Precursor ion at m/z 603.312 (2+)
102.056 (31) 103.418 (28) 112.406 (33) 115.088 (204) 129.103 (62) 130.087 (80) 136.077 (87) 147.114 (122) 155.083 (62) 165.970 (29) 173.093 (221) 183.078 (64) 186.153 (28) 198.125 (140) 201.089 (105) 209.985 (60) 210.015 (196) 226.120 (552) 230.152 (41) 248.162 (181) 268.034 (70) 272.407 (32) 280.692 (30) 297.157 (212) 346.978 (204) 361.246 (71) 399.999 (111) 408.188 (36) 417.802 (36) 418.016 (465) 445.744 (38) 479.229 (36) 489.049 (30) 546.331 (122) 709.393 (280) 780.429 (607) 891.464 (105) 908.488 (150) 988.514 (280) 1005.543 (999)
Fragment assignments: [(147.114, "y1"), (248.162, "y2"), (361.246, "y3"), (546.331, "y5"), (709.393, "y6"), (780.429, "y7"), (908.488, "y8"), (1005.543, "y9"), (201.089, "b2"), (129.103, "y1-H2O"), (130.087, "y1-NH3"), (230.152, "y2-H2O"), (891.464, "y8-NH3"), (445.744, "y8-H2O^2"), (988.514, "y9-NH3"), (183.078, "b2-H2O"), (408.188, "b4-H2O"), (479.229, "b5-H2O"), (102.056, "a1"), (173.093, "a2"), (198.125, "internal-PQ-CO"), (226.120, "internal-PQ"), (297.157, "internal-APQ"), (136.077, "immonium Y")]
Interpretation: EAPQAYGQLTK [confident, 99%]
Modified residues: none | Molecular formula: C53H84N14O18 | Monoisotopic mass: 1204.6088 Da | Explained intensity: 74% | Bonds covered: 8 of 10 | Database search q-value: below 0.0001 | From protein: Uncharacterized amino acid permease YtnA (ytnA, O34618) | Residues: 318-328 | Species: Bacillus subtilis | Stretches of unproven order: E1-A2, G7-Q8

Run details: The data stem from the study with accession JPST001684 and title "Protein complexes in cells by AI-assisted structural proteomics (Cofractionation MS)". organism=Bacillus subtilis subsp. subtilis str. 168. Sample conditions: strain: 168. For digestion, trypsin was used. Instrument: Q Exactive.